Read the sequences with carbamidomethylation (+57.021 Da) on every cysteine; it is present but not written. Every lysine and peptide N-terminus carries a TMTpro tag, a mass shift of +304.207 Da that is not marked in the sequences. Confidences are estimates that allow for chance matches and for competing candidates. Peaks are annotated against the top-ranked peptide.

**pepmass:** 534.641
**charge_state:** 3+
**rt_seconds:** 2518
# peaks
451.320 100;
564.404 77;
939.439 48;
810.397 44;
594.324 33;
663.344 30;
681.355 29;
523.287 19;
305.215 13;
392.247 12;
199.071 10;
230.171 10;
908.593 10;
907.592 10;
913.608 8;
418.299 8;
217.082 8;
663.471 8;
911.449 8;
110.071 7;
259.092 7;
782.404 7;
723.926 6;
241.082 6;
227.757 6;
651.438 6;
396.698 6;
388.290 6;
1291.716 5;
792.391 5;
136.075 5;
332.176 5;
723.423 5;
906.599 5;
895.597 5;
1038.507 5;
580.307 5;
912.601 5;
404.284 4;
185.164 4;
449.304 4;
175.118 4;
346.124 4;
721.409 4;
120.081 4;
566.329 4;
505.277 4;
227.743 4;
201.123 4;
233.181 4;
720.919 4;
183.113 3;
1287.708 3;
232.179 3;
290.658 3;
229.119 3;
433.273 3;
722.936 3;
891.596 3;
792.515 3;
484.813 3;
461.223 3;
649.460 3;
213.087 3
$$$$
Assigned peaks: 451.320 [y(1)] | 564.404 [y(2)] | 663.471 [y(3)] | 792.515 [y(4)] | 392.247 [b(1)] | 523.287 [b(2)] | 594.324 [b(3)] | 681.355 [b(4)] | 810.397 [b(5)] | 939.439 [b(6)] | 1038.507 [b(7)] | 505.277 [b(2)-H2O] | 663.344 [b(4)-H2O] | 792.391 [b(5)-H2O] | 566.329 [a(3)] | 782.404 [a(5)] | 911.449 [a(6)] | 199.071 [internal SE-H2O] | 201.123 [internal EV-CO] | 217.082 [internal SE] | 229.119 [internal EV] | 241.082 [internal EE-H2O] | 259.092 [internal EE] | 346.124 [internal SEE] | 305.215 [cleaved tag]
First choice: SMASEEVLK
Probability: 99%
PTMs: only the fixed ones
Calculated mass: 1600.8991 Da
Intensity explained: 72%
Bond coverage: 8 of 8
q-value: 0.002
Taxon: Homo sapiens
Precursor neutral mass: 1600.901 Da
Residues whose order the peaks leave open: none

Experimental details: The sample derives from Homo sapiens. Recorded for this sample: material: cells. The digestion used trypsin. Which fragmentation method? HCD.